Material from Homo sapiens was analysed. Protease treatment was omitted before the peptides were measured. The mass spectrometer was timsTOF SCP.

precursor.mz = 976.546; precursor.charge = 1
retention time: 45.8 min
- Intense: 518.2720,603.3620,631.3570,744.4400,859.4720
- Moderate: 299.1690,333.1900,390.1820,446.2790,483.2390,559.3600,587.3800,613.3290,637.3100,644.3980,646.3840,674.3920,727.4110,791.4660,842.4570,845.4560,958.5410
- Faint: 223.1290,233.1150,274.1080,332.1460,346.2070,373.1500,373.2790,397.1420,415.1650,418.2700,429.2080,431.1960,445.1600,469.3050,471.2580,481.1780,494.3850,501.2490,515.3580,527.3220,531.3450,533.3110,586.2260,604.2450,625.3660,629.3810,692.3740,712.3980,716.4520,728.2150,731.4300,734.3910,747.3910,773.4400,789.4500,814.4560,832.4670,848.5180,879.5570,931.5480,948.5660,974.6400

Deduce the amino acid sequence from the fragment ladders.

With a charge of 1+, the precursor at m/z 976.546 amounts to 975.539 Da as a neutral molecule.

Start at 19.018 (water plus a proton) and follow the y series from the C-terminus:
y2 233.1150: +214.0972 = a gap that fits D + V (order open)
y3 346.2070: +113.0920 = L/I
y5 587.3800: +241.1730 = a gap that fits K + L/I (order open)
y6 644.3980: +57.0180 = G
y7 791.4660: +147.0680 = F
Last y -> MH+ (whole peptide): 185.08 = a gap that fits A + N, or G + Q (order open)

Reading from the N-terminal end, the b series starts at a proton (1.007):
b(n) 390.1820: +389.1747 = an unread stretch
b(n) 518.2720: +128.0900 = K
b(n) 631.3570: +113.0850 = L/I
b(n) 744.4400: +113.0830 = L/I
b(n) 859.4720: +115.0320 = D
From the final b ion to the whole peptide (MH+ minus water): 99.06 = V

Putting the steps together: [185.08]FGKLLDV. This is not a full sequence. L stands for leucine or isoleucine, which have the same mass.

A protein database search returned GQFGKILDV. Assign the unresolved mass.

GQ weighs 185.080, for the gap of 185.08.
The peptide's calculated mass is 975.539 Da.

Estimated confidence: 99%
Assigned peaks: 233.1150 (y2) | 333.1900 (int FGK) | 346.2070 (y3) | 373.1500 (b4-NH3) | 390.1820 (b4) | 446.2790 (int FGKI) | 501.2490 (b5-NH3) | 518.2720 (b5) | 587.3800 (y5) | 603.3620 (a6) | 631.3570 (b6) | 644.3980 (y6) | 716.4520 (a7) | 727.4110 (b7-NH3) | 744.4400 (b7) | 773.4400 (y7-H2O) | 791.4660 (y7) | 842.4570 (b8-NH3) | 859.4720 (b8) | 958.5410 (parent-H2O)